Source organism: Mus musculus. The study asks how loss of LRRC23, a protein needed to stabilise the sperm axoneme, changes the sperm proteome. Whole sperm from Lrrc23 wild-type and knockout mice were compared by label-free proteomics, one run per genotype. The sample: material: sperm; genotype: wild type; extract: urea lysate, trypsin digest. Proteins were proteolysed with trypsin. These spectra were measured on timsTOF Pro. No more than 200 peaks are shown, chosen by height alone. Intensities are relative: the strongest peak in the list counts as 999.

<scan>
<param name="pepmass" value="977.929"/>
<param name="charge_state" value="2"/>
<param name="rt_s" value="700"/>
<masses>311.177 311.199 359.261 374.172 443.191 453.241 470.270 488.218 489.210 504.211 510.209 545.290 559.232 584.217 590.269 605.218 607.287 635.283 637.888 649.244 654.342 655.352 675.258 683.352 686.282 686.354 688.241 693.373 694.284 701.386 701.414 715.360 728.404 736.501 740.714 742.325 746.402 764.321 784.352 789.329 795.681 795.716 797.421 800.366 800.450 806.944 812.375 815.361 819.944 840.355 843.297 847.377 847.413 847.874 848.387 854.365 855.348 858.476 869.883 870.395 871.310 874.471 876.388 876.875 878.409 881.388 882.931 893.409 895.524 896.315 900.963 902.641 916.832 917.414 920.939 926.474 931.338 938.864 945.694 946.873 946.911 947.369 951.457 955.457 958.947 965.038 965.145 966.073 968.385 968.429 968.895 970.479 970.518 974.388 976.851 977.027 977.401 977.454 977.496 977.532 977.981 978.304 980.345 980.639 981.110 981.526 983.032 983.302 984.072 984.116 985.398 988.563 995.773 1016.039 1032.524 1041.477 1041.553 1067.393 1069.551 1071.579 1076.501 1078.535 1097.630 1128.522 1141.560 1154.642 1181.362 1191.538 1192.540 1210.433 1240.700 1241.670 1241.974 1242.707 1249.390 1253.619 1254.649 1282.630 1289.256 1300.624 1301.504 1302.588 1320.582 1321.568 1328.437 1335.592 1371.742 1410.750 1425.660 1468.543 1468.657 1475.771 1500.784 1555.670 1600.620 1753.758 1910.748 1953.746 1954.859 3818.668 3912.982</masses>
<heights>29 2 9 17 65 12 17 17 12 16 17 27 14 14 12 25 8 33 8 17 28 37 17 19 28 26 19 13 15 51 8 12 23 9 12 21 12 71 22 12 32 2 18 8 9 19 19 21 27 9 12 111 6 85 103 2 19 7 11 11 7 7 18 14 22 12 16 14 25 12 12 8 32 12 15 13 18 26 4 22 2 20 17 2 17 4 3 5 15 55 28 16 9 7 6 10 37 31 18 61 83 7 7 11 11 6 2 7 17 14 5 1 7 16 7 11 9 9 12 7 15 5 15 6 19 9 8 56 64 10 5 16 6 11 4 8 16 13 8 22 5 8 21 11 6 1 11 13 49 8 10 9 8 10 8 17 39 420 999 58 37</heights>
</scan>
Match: [Carbamidomethyl]-FGPEFEDDSEEEQLVK, probability 40%
Ion assignments: 359.26 -> y3, 488.22 -> b4, 607.29 -> a5, 635.28 -> b5, 764.32 -> b6, 847.38 -> y14++, 847.87 -> y14++ M+1, 1076.50 -> y9, 1191.54 -> y10, 1192.54 -> y10 M+1, 1210.43 -> b10, 1302.59 -> y11-H2O, 1320.58 -> y11, 1468.54 -> b12, 1954.86 -> p